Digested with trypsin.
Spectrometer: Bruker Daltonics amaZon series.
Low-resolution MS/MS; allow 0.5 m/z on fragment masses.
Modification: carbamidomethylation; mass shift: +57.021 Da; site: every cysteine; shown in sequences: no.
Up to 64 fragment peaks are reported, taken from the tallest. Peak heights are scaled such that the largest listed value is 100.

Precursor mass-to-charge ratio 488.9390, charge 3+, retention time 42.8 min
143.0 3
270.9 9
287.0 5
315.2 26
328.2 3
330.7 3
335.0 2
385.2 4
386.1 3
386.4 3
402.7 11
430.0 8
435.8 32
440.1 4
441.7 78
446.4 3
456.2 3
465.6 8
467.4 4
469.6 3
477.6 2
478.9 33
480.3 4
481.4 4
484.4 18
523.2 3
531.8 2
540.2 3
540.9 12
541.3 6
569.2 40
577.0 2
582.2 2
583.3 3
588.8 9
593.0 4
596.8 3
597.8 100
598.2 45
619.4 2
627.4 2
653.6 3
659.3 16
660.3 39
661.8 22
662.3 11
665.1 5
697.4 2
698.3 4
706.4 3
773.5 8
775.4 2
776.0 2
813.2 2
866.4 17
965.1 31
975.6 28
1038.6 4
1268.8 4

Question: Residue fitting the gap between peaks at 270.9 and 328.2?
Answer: gap=57.3; residue=glycine (G); residue mass=57.0

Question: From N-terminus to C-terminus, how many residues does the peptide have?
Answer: A total of 15 residues.

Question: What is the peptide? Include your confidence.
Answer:
  AAQGGLTPTSGHVIR [0.99]

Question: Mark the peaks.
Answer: y12++ at 597.8; y13+++ at 441.7; y11++ at 569.2; y13-H2O+++ at 435.8; y13++ at 661.8; y9++ at 484.4; y8 at 866.4; y10++ at 540.9; b3 at 270.9; y12-H2O++ at 588.8; y14+++ at 465.6; b6-H2O at 480.3; b4 at 328.2; b2 at 143.0

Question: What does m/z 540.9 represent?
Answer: Ion y10++ is the peak at m/z 540.9: the last 10 residues (LTPTSGHVIR), charge 2+.